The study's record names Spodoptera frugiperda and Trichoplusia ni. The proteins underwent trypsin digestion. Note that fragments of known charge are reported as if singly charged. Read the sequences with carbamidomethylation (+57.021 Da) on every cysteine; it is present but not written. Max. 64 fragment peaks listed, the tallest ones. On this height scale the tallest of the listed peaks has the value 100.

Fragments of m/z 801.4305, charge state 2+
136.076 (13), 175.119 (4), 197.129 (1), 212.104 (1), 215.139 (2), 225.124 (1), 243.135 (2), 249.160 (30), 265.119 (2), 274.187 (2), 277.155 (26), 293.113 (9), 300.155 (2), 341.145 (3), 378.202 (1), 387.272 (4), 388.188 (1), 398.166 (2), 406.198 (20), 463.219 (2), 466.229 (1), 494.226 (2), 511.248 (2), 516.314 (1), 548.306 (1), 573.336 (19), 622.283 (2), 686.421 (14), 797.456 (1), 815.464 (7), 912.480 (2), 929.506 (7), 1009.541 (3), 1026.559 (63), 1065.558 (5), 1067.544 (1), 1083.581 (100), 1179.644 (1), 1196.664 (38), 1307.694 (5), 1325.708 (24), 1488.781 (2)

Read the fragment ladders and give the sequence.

A precursor at m/z 801.4305 with charge 2+ means a neutral mass of 1600.846 Da.

y ions in order from the C-terminus, measured from water plus a proton (19.018):
y1 175.119: +156.101 = R
y2 274.187: +99.068 = V
y3 387.272: +113.085 = L/I
y4 516.314: +129.042 = E
y5 573.336: +57.022 = G
y6 686.421: +113.085 = L/I
y7 815.464: +129.043 = E
y8 929.506: +114.042 = N
y9 1026.559: +97.053 = P
y10 1083.581: +57.022 = G
y11 1196.664: +113.083 = L/I
y12 1325.708: +129.044 = E
y13 1488.781: +163.073 = Y
Remainder from the last y ion to MH+: 113.07 = L/I

In the b series, reading runs from the N-terminus and begins at a proton (1.007):
b2 277.155: +276.148 = a gap that fits L/I + Y (order open)
b3 406.198: +129.043 = E

The spectrum matches LYELGPNEIGELVR, whose calculated mass is 1600.846 Da. Note that the steps do not separate L from I.

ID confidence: confident, 99%
Fragment annotation: 136.076: Y immonium | 175.119: y1 | 212.104: int PN | 215.139: int EL-CO | 225.124: int EL-H2O | 243.135: int EL | 249.160: a2 | 265.119: int YE-CO | 274.187: y2 | 277.155: b2 | 293.113: int YE | 300.155: int ELG | 341.145: int PNE | 378.202: a3 | 387.272: y3 | 388.188: b3-H2O | 398.166: int GPNE | 406.198: b3 | 463.219: int YELG | 511.248: int PNEIG | 516.314: y4 | 573.336: y5 | 686.421: y6 | 797.456: y7-H2O | 815.464: y7 | 912.480: y8-NH3 | 929.506: y8 | 1009.541: y9-NH3 | 1026.559: y9 | 1083.581: y10 | 1179.644: y11-NH3 | 1196.664: y11 | 1307.694: y12-H2O | 1325.708: y12 | 1488.781: y13